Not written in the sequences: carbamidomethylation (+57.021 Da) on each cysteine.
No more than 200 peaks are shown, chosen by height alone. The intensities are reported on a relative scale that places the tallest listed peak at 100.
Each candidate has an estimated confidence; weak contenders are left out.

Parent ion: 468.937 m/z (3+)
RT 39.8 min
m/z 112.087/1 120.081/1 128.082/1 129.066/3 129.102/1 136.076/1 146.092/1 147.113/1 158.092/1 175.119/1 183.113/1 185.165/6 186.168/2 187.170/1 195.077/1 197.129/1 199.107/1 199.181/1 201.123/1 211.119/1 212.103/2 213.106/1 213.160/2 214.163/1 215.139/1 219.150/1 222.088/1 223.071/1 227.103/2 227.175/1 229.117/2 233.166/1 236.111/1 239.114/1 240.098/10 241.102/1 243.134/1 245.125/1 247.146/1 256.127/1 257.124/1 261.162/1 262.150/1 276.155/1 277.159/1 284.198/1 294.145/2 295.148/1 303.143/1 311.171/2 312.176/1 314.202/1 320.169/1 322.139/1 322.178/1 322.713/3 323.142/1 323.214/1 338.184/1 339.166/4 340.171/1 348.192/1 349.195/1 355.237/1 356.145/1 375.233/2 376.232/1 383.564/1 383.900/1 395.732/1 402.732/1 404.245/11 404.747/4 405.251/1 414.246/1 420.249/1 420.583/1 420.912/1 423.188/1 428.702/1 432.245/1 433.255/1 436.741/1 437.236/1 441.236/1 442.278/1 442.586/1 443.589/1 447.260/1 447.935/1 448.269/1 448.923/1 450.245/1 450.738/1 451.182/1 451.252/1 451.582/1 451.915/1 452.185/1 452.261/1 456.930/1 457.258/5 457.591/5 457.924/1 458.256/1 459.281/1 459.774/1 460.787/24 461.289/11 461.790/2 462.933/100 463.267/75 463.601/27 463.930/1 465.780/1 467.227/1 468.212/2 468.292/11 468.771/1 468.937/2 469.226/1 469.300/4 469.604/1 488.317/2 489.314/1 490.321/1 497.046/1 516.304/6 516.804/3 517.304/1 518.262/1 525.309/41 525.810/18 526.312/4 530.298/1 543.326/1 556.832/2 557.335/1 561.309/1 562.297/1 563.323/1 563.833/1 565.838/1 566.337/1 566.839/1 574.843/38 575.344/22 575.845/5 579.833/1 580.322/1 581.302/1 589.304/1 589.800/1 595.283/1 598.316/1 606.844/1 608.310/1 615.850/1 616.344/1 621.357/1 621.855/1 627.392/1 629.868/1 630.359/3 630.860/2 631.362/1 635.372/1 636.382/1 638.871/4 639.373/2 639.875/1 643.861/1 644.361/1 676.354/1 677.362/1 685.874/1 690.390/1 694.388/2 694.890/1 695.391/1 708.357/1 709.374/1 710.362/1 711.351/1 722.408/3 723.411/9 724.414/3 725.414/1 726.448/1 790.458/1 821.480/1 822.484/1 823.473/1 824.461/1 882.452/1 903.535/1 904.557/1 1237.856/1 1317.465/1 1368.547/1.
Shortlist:
1. QQVELYRLLSR, probability 99%
Mods: none | Calculated mass: 1403.7885 Da | Cleavages seen: 10 of 10 | Order not fixed by the main ion series: none
Fragment annotation:
parent-H2O 3+	462.933
parent-H2O 3+ M+1	463.267
y8 2+	525.309
y9 2+	574.843
parent-H2O 3+ M+2	463.601
y7 2+	460.787
y9 2+ M+1	575.344
y8 2+ M+1	525.810
y6 2+	404.245
y7 2+ M+1	461.289
b2-NH3	240.098
y8-H2O 2+	516.304
y9 2+ M+2	575.845
y8 2+ M+2	526.312
y6 2+ M+1	404.747
b3-NH3	339.166
y10 2+	638.871
y10-NH3 2+	630.359
y8-H2O 2+ M+1	516.804
y5 2+	322.713
y10 2+ M+1	639.373
y4	488.317
y7 2+ M+2	461.790
int(VE)	229.117
y10-NH3 2+ M+1	630.860
y3	375.233
parent 3+	468.937
b2-H2O	239.114
b2	257.124
y9 3+	383.564
int(LS)	201.123
b2-NH3 M+1	241.102
y2	262.150
y10 2+ M+2	639.875
y5 2+ M+1	323.214
y1	175.119
y8-H2O 2+ M+2	517.304
y9-H2O 2+	565.838
y9 3+ M+1	383.900
y6 2+ M+2	405.251
y9-H2O 2+ M+1	566.337
b4-H2O	467.227
int(LL-CO)	199.181
imm(Y)	136.076
y10-H2O 2+	629.868
b10-H2O 2+	606.844
b3-NH3 M+1	340.171
y10-NH3 2+ M+2	631.362
y5-NH3	627.392
int(EL)	243.134
int(LS-H2O)	183.113
y9-H2O 2+ M+2	566.839
int(LL)	227.175
int(EL-CO)	215.139
b9-H2O 2+	563.323
b10 2+	615.850
int(LYR)	433.255
b3-H2O	338.184
int(ELYR)	562.297
y6-NH3	790.458
y6-NH3 2+	395.732
y1-NH3	158.092
y2-NH3	245.125
imm(R-NH3)	112.087
y7-NH3	903.535
b5	598.316
y5-NH3 2+	314.202
int(YR)	320.169

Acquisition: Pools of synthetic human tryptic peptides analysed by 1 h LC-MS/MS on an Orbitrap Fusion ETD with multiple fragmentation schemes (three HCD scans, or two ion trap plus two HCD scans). The sample: run type: standard. Fragmentation used: HCD. The sample consists of synthetic peptides.